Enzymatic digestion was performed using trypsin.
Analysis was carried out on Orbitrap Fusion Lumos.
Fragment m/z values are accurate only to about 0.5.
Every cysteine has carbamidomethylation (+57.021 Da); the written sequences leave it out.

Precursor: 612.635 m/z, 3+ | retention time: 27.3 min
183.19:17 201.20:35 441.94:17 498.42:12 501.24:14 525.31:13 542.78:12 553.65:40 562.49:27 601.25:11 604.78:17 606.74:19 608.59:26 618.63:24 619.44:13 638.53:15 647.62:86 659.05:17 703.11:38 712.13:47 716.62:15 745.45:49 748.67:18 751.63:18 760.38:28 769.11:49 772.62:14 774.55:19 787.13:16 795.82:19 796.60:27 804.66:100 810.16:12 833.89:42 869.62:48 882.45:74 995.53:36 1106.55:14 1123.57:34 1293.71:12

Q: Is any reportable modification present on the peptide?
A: Nope.

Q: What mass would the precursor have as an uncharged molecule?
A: Using (m/z − 1.00728) × 3, the mass is 1834.883 Da.

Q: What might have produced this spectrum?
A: EVANEGIQIHGGYGYTK, 99%

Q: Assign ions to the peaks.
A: {"201.20": "a2", "441.94": "y8²⁺", "498.42": "y9²⁺", "525.31": "b5-H2O", "562.49": "y10²⁺", "606.74": "precursor-H2O³⁺", "618.63": "y11²⁺", "638.53": "y12-H2O²⁺", "647.62": "y12²⁺", "703.11": "y13-H2O²⁺", "712.13": "y13²⁺", "745.45": "y7", "769.11": "y14²⁺", "804.66": "y15²⁺", "882.45": "y8", "995.53": "y9", "1106.55": "y10-NH3", "1123.57": "y10", "1293.71": "y12"}

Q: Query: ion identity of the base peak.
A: Ion y15²⁺ is the peak at m/z 804.66: the last 15 residues (ANEGIQIHGGYGYTK), charge 2+.

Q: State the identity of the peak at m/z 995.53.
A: m/z 995.53 corresponds to y9, i.e. the last 9 residues (IHGGYGYTK), charge 1+.

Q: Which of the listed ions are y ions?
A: y7, y8, y9, y10, y11, y12, y13, y14 and y15.

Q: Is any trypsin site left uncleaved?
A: Missed sites: 0.